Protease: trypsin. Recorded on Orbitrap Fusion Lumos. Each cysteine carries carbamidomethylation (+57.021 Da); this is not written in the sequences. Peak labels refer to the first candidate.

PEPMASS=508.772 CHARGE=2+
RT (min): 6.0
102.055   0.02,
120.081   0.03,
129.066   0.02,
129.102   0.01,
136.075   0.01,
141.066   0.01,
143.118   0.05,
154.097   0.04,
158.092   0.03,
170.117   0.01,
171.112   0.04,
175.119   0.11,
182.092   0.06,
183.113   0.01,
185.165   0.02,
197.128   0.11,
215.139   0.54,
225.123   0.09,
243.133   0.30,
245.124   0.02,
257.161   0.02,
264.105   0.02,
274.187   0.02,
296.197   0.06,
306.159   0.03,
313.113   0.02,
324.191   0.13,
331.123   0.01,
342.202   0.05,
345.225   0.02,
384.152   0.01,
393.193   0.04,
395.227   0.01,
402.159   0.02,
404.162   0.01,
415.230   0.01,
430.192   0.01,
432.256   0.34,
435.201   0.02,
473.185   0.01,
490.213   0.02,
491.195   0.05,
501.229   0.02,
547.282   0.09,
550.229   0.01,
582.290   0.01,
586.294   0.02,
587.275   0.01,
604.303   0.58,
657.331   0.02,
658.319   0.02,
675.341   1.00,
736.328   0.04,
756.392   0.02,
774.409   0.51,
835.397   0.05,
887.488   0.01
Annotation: 102.055: a1, 129.066: internal AG, 143.118: internal VA-CO, 158.092: y1-NH3, 171.112: internal VA, 175.119: y1, 215.139: a2, 225.123: b2-H2O, 243.133: b2, 257.161: y2-NH3, 274.187: y2, 324.191: b3-H2O, 331.123: internal AGDS, 342.202: b3, 345.225: y3, 395.227: b4-H2O, 415.230: y4-NH3, 432.256: y4, 547.282: y5, 586.294: y6-H2O, 587.275: y6-NH3, 604.303: y6, 657.331: y7-H2O, 658.319: y7-NH3, 675.341: y7, 756.392: y8-H2O, 774.409: y8, 887.488: y9
First choice: ELVAGDSAVR, very strong, 99%
Elemental formula: C42H73N13O16; Calculated monoisotopic mass: 1015.5298 Da; Bonds covered: 9 of 9; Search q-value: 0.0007; Order not fixed by the main ion series: none